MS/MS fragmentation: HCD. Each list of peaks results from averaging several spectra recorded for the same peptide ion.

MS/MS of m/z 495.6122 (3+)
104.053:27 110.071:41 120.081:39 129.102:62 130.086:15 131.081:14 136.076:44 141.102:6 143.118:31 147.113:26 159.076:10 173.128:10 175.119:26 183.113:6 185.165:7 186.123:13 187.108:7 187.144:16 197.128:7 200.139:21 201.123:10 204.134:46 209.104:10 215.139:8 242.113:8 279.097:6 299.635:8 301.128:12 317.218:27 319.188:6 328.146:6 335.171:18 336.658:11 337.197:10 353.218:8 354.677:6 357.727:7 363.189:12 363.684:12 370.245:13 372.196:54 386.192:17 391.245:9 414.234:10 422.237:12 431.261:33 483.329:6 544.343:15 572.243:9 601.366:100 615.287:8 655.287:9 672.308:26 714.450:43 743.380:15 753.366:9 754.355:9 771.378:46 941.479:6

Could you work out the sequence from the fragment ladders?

Precursor m/z 495.6122, charge 3+, neutral mass 1483.815 Da.

The y series goes from the C-terminus, and its starting value is water plus a proton (19.018):
y1 147.113: +128.095 = K
y2 204.134: +57.021 = G
y3 317.218: +113.084 = L/I
y4 431.261: +114.043 = N
y5 544.343: +113.082 = L/I
y6 601.366: +57.023 = G
y7 714.450: +113.084 = L/I
Going from the last y ion to the whole peptide (MH+): 770.37 = an unread stretch

The b series is read from the N-terminus and starts from a proton (1.007):
b2 200.139: +199.132 = a gap (could be A + K, in either order)
b3 337.197: +137.058 = H
b5 615.287: +278.090 = a gap (could be D + Y, or F + M, or M + M(+15.99), in either order)
b6 672.308: +57.021 = G
b7 771.378: +99.070 = V
b9 941.479: +170.101 = a gap (could be A + V, or G + L/I, in either order)

From these steps alone: <gap 199.132>H<gap 278.090>GVLGLNLGK. L is written for L/I.

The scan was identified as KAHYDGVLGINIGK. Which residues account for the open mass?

199.132 Da is KA, whose residues add up to 199.132.
278.090 Da is YD, whose residues add up to 278.090.
The peptide's calculated mass is 1483.815 Da.

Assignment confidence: high
Peak assignments:
  110.071 imm H
  129.102 y1-H2O
  130.086 y1-NH3
  136.076 imm Y
  147.113 y1
  183.113 b2-NH3
  186.123 y2-H2O
  187.108 y2-NH3
  200.139 b2
  204.134 y2
  209.104 int. AH
  279.097 int. YD
  299.635 b5-NH3^2+
  301.128 int. HY
  317.218 y3
  319.188 b3-H2O
  328.146 b6-NH3^2+
  336.658 b6^2+
  337.197 b3
  357.727 y7^2+
  386.192 b7^2+
  414.234 y4-NH3
  431.261 y4
  544.343 y5
  601.366 y6
  615.287 b5
  655.287 b6-NH3
  672.308 b6
  714.450 y7
  743.380 a7
  753.366 b7-H2O
  754.355 b7-NH3
  771.378 b7
  941.479 b9